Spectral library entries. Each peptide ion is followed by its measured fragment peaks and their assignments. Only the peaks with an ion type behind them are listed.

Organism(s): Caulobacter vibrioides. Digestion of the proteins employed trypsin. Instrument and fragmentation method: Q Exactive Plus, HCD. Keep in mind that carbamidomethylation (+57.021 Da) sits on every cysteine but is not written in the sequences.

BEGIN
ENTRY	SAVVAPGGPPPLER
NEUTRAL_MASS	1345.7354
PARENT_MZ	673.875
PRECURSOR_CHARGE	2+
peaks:
131.081(1) (a2)
141.102(1) (internal AP-CO)
143.118(2) (internal AV-CO)
155.081(3) (internal PG)
159.076(10) (b2)
169.097(1) (internal AP)
171.113(3) (internal AV)
171.149(2) (internal VV-CO)
175.119(5) (y1)
199.144(4) (internal VV)
212.103(4) (internal PGG)
240.133(5) (b3-H2O)
258.145(44) (b3)
270.180(4) (internal AVV)
329.218(5) (a4)
339.202(4) (b4-H2O)
341.219(1) (internal AVVA)
357.213(17) (b4)
400.256(6) (a5)
410.238(4) (b5-H2O)
428.250(8) (b5)
460.254(25) (y9(2+))
495.771(5) (y10(2+))
514.299(1) (y4)
611.351(4) (y5)
708.404(9) (y6)
765.425(7) (y7)
822.446(10) (y8)
902.473(3) (y9-NH3)
919.499(100) (y9)
990.536(21) (y10)
1089.605(6) (y11)
END
Match confidence: 99%

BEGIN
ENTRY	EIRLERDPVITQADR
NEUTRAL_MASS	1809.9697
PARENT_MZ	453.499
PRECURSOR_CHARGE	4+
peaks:
158.093(8) (y1-NH3)
169.133(11) (internal PV-CO)
175.119(56) (y1)
197.128(4) (internal PV)
215.139(7) (a2)
230.113(9) (internal TQ)
236.119(6) (y4-H2O(2+))
287.136(3) (y5-NH3(2+))
290.145(11) (y2)
295.647(3) (y5(2+))
361.183(56) (y3)
381.222(3) (b3-H2O)
399.233(6) (b3)
447.743(25) (b7-H2O(2+))
456.748(61) (b7(2+))
472.215(31) (y4-NH3)
489.241(49) (y4)
496.271(13) (b8-H2O(2+))
496.765(13) (b8-NH3(2+))
505.274(16) (b8(2+))
545.803(24) (b9-H2O(2+))
554.809(100) (b9(2+))
572.276(4) (y5-H2O)
573.266(3) (y5-NH3)
590.288(48) (y5)
602.346(8) (b10-H2O(2+))
611.351(33) (b10(2+))
641.357(3) (b5)
652.867(20) (b11-H2O(2+))
661.872(3) (b11(2+))
703.378(8) (y6)
895.467(6) (b7-NH3)
END
Match confidence: 99%

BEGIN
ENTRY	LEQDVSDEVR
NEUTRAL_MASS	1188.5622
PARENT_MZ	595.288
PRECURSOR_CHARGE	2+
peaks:
84.045(21) (imm. E-H2O)
86.097(100) (imm. L/I)
101.071(36) (imm. Q)
102.055(15) (imm. E)
112.087(4) (imm. R-NH3)
158.093(5) (y1-NH3)
169.097(4) (internal VS-H2O)
175.119(30) (y1)
187.108(5) (internal VS)
215.105(2) (internal DV)
215.139(81) (a2)
240.098(15) (internal EQ-H2O)
243.134(38) (b2)
244.093(16) (internal QD)
257.160(3) (y2-NH3)
258.109(5) (internal EQ)
274.187(33) (y2)
332.109(6) (internal SDE)
343.161(4) (internal QDV)
355.124(13) (internal EQD-H2O)
371.193(3) (b3)
373.133(2) (internal EQD)
403.230(25) (y3)
431.178(3) (internal VSDE)
465.219(28) (y8-H2O(2+))
486.220(4) (b4)
518.256(15) (y4)
587.277(3) (y5-H2O)
605.288(77) (y5)
704.356(39) (y6)
819.384(49) (y7)
929.431(8) (y8-H2O)
930.418(20) (y8-NH3)
947.442(45) (y8)
1058.480(5) (y9-H2O)
1076.485(10) (y9)
END
Match confidence: 99%

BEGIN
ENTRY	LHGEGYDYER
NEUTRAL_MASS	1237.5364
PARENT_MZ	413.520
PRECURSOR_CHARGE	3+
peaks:
86.097(15) (imm. L/I)
88.040(13) (imm. D)
110.071(15) (imm. H)
112.087(4) (imm. R-NH3)
136.076(100) (imm. Y)
158.092(3) (y1-NH3)
175.119(39) (y1)
251.102(10) (internal YD-CO)
251.150(18) (b2)
279.097(4) (internal YD)
286.149(5) (y2-H2O)
304.158(22) (y2)
467.223(29) (y3)
494.236(6) (b5)
582.253(28) (y4)
END
Match confidence: 99%

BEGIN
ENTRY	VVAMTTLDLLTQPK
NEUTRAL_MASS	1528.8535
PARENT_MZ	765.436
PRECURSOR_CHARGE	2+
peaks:
129.102(16) (y1-H2O)
130.086(7) (y1-NH3)
147.113(21) (y1)
171.113(6) (internal VA)
171.149(99) (a2)
175.089(7) (internal AM-CO)
199.144(100) (b2)
203.084(7) (internal AM)
215.138(5) (internal TL)
233.095(5) (internal MT)
244.165(43) (y2)
270.181(76) (b3)
354.214(9) (y3-H2O)
355.198(15) (y3-NH3)
473.271(19) (y4)
586.357(6) (y5)
699.436(19) (y6)
814.468(31) (y7)
927.542(17) (y8)
1028.599(33) (y9)
1129.645(48) (y10)
1260.678(15) (y11)
1313.716(6) (y12-H2O)
1331.717(41) (y12)
END
Match confidence: 99%